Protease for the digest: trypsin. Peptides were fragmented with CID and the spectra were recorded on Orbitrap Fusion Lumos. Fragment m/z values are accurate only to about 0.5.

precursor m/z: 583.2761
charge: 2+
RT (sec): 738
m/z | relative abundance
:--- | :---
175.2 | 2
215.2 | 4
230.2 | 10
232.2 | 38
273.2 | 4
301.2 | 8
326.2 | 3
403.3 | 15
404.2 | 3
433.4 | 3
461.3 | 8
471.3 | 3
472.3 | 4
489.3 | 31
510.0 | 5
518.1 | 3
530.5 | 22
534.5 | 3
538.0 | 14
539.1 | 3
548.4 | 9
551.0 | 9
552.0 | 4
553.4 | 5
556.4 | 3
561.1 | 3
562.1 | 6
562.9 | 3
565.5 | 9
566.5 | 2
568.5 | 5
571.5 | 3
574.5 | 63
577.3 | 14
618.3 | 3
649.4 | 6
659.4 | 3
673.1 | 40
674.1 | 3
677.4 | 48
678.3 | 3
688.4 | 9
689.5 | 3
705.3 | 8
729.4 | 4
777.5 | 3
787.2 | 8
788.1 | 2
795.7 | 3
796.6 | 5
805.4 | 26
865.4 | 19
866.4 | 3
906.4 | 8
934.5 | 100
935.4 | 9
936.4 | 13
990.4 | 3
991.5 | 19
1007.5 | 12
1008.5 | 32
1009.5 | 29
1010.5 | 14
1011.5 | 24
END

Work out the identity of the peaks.
* 175.2 = y1 +R
* 232.2 = y2 +G
* 489.3 = y4 +QE
* 618.3 = y5 +E
* 705.3 = y6 +S
* 865.4 = y7 +C(cam)
* 301.2 = b1 +(tmt)-A
* 461.3 = b2 +C(cam)
* 548.4 = b3 +S
* 677.4 = b4 +E
* 805.4 = b5 +Q
* 934.5 = b6 +E
* 991.5 = b7 +G
* 215.2 = y2-NH3
* 471.3 = y4-H2O
* 472.3 = y4-NH3
* 659.4 = b4-H2O
* 273.2 = a1
* 649.4 = a4
* 777.5 = a5
* 906.4 = a6
* 574.5 = precursor-H2O++
* 678.3 = b4 isotope
* 866.4 = y7 isotope
* 935.4 = b6 isotope

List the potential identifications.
{"(tmt)-AC(cam)SEQEGR": "high"}

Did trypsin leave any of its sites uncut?
Zero missed sites.

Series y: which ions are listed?
y1, y2, y4, y5, y6 and y7.